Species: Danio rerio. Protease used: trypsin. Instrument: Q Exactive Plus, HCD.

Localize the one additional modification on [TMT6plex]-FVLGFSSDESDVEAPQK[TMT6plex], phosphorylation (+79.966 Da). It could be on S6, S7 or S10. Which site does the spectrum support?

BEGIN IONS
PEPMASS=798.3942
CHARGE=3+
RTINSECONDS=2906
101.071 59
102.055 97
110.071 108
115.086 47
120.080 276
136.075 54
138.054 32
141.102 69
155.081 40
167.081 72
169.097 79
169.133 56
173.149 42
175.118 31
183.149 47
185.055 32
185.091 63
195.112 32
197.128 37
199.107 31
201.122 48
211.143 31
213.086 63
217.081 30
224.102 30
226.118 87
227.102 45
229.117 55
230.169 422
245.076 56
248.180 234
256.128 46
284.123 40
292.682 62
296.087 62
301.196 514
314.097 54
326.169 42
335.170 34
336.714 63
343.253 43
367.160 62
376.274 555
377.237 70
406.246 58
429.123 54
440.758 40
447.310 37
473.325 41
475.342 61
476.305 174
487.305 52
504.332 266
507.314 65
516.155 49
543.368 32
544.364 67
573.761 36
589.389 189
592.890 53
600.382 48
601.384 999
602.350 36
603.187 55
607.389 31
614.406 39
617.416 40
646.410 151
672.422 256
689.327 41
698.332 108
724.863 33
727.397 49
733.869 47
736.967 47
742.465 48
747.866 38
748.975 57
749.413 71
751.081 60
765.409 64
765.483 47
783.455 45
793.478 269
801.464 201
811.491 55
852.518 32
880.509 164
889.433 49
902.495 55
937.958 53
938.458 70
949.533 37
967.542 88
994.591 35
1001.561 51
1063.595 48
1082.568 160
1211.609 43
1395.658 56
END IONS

A fit to b7 at 967.542, b8 at 1082.568 and b9 at 1211.609 is obtained with S10 and not with S7. There is a fit between b6 at 880.509, b7 at 967.542 and b8 at 1082.568 and S10, and none between b6 at 880.509, b7 at 967.542 and b8 at 1082.568 and S6. With the modification at S10, the peptide reads [TMT6plex]-FVLGFSSDES[Phospho]DVEAPQK[TMT6plex].

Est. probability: 0.99
Assignments:
mz,ion
601.384,y3
376.274,y1
301.196,y3++
230.169,intact tag
120.080,imm(F)
793.478,b5
504.332,y2
672.422,y4
801.464,y5
589.389,b3
476.305,b2
880.509,b6
1082.568,b8
646.410,b4
102.055,imm(E)
967.542,b7
226.118,internal PQ
169.097,internal AP
377.237,b1
141.102,internal AP-CO
336.714,y4++
292.682,y3-NH3++
101.071,imm(Q)
245.076,internal DE
1395.658,b11-H3PO4
229.117,internal VE
487.305,y2-NH3
201.122,internal VE-CO
765.483,a5
783.455,y5-H2O
1211.609,b9
949.533,b7-H2O
852.518,a6
217.081,internal DE-CO